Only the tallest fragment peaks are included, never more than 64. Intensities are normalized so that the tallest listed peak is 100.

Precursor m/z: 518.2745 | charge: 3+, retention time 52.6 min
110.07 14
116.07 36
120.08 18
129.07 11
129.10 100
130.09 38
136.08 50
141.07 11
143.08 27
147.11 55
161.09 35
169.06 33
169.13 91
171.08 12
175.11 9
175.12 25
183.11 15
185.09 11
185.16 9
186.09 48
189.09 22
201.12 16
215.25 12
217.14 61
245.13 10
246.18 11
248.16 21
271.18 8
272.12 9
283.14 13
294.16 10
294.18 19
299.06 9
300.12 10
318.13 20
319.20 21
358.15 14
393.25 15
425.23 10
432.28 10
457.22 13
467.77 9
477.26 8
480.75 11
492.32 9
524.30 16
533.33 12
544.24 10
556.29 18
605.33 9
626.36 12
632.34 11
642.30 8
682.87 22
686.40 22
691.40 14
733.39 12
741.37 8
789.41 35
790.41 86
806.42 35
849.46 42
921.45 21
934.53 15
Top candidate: STTTDLKDSATIATK (confident, 99%)
Chemical formula: C64H113N17O27 | Precursor mass error: +1.6 ppm | Measured neutral mass: 1551.802 Da | Order taken from the database: T4-D5, S9-A10
Fragment ions:
mz,ion
147.11,y1
248.16,y2
319.20,y3
432.28,y4
533.33,y5
691.40,y7
806.42,y8
934.53,y9
467.77,y9 2+
524.30,y10 2+
632.34,y12 2+
682.87,y13 2+
733.39,y14 2+
189.09,b2
129.10,y1-H2O
130.09,y1-NH3
116.07,y2-NH3 2+
171.08,b2-H2O
272.12,b3-H2O
161.09,a2
300.12,int(TTD-H2O)
318.13,int(TTD)
Probable second peptide in the scan: GQYGHVVFK (2+), giving b2 186.09, y2 294.18, y3 393.25, y4 492.32, b6 642.30, y6 686.40, b7 741.37, y7 849.46

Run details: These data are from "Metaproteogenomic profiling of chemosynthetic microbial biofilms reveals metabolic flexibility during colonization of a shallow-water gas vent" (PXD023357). Proteins extracted in Laemmli buffer with DTT, sonication, 95 °C, then urea; SDS-PAGE in-gel tryptic digest; label-free nanoLC-MS/MS on C18 with Q Exactive HF, data-dependent top-20 HCD; X!Tandem search against metagenomes. Experimental condition: organism: microbial mat metagenome (Epsilon- and Gammaproteobacteria); material: filamentous microbial biofilm; setting: shallow-water marine gas vent, about 3 m depth; extract: total protein, Laemmli buffer and urea, in-gel trypsin digest; method: label-free nanoLC-MS/MS, C18, Q Exactive HF, data-dependent acquisition. Proteins were subjected to digestion with trypsin.